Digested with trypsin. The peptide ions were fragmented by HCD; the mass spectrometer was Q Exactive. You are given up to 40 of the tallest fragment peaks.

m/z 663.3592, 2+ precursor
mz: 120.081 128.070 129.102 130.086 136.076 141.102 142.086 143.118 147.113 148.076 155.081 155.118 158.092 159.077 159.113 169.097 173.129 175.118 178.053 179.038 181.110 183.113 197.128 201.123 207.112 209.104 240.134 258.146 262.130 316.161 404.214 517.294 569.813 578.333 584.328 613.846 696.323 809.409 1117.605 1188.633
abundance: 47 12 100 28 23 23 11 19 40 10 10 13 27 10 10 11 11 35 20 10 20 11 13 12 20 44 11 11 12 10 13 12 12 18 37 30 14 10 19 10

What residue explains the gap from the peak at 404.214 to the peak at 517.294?
Observed 113.080, residue mass 113.084, matched to leucine or isoleucine (L/I).

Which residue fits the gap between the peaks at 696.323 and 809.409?
A residue mass of 113.084, that of leucine or isoleucine (L/I), matches the observed gap of 113.086.

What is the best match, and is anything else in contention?
1. HAASTVQ(deam)ILGAEK, probability 0.95

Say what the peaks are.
[(129.102, "y1-H2O"), (130.086, "y1-NH3"), (147.113, "y1"), (181.110, "a2"), (209.104, "b2"), (258.146, "y2-H2O"), (262.130, "b3-H2O"), (404.214, "y4"), (517.294, "y5"), (696.323, "b7"), (809.409, "b8"), (1117.605, "y11"), (1188.633, "y12")]

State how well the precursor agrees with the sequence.
m/z (calc) = 663.3566; error = +3.9 ppm.

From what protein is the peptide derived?
Nucleolar protein 58 (NOP58, Q9Y2X3), residues 311 to 323.

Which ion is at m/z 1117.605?
The peak at m/z 1117.605 is the ion y11, which here means the last 11 residues (ASTVQILGAEK), charge 1+.

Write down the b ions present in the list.
b2, b7 and b8.